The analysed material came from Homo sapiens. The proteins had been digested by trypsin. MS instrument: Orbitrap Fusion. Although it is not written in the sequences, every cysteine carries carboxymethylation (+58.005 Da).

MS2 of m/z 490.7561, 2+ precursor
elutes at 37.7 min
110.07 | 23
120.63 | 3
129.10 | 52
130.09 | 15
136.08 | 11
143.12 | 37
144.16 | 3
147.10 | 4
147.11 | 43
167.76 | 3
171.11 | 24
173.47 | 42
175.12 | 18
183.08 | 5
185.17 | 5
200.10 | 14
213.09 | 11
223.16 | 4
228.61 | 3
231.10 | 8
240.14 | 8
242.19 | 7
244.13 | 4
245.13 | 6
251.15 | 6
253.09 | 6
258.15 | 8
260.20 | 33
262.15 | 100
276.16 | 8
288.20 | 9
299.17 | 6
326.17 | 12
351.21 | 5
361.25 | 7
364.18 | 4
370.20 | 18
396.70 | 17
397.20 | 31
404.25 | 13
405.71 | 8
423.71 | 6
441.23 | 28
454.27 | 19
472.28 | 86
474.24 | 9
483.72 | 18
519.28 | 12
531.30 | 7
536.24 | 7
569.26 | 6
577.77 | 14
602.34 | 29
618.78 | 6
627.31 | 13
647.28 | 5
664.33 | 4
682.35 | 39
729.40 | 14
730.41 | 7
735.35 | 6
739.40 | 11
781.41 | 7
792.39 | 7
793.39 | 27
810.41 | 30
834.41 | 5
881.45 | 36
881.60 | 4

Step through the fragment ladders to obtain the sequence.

Taking the precursor at m/z 490.7561 with its charge of 2+, we get a neutral mass of 979.498 Da.

y ladder, read from the C-terminal end, beginning with water plus a proton (19.018):
y1 147.11: +128.09 = K
y2 276.16: +129.05 = E
y3 404.25: +128.09 = K
y4 519.28: +115.03 = D
y5 682.35: +163.07 = Y
y6 810.41: +128.06 = Q
y7 881.45: +71.04 = A
Difference between MH+ and the last y ion: 99.05 = V

We read the b series from the N-terminus, starting from a proton (1.007):
b2 171.11: +170.10 = a gap consistent with A + V, or G + L/I
b3 299.17: +128.06 = Q
b ion 834.41: +535.24 = a gap, left open
From the last b ion to the whole peptide (MH+ - H2O): 128.08 = K

The peptide VAQYDKEK is the match, with a theoretical mass of 979.497 Da.

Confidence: near certain, 99%
Marked peaks:
y1-H2O	129.10
y1-NH3	130.09
immonium Y	136.08
a2	143.12
y1	147.11
b2	171.11
y2-H2O	258.15
y2	276.16
b3	299.17
y6-H2O++	396.70
y6-NH3++	397.20
y3	404.25
y6++	405.71
y7++	441.23
y4	519.28
internal YDKE	536.24
y5-H2O	664.33
y5	682.35
y6-H2O	792.39
y6-NH3	793.39
y6	810.41
b7	834.41
y7	881.45